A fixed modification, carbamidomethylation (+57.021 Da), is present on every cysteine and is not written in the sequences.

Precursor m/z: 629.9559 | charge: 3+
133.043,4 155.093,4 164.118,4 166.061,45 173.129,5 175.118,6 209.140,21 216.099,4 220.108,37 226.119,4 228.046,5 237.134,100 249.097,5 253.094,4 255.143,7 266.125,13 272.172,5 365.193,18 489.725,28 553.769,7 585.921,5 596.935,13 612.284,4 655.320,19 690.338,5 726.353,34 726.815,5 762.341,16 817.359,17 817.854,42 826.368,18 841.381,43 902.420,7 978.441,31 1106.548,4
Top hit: VHQAACDKHDAGYYPR - 0.99
Chemical formula: C81H118N26O25S; Precursor mass error: -1.2 ppm; Share of listed intensity explained: 77%; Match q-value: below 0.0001; Taxon: Myxococcus xanthus; Precursor neutral mass: 1886.846 Da; Residues whose order the peaks leave open: A5-D7, G12-Y14
Interpreted peaks: 133.04 C(cam) immonium, 175.12 y1, 209.14 a2, 237.13 b2, 253.09 int. HD, 255.14 y2-NH3, 266.13 int. HQ, 272.17 y2, 365.19 b3, 489.73 y8²⁺, 553.77 y9²⁺, 596.94 y15³⁺, 655.32 y5, 726.35 y6, 726.82 y12²⁺, 762.34 y13²⁺, 817.36 y14-H2O²⁺, 817.85 y14-NH3²⁺, 826.37 y14²⁺, 841.38 y7, 978.44 y8, 1106.55 y9

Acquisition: Species: Myxococcus xanthus DK 1622. Cells lysed in 2% SLS at 95 °C, reduced (TCEP), alkylated (iodoacetamide), acetone precipitated, trypsin digested, C18 desalted; nanoLC C18 120 min gradient on Q Exactive Plus, data-dependent MS/MS, label-free quantification (iBAQ). Sample details: strain: DK1622 derivative. The digestion used trypsin.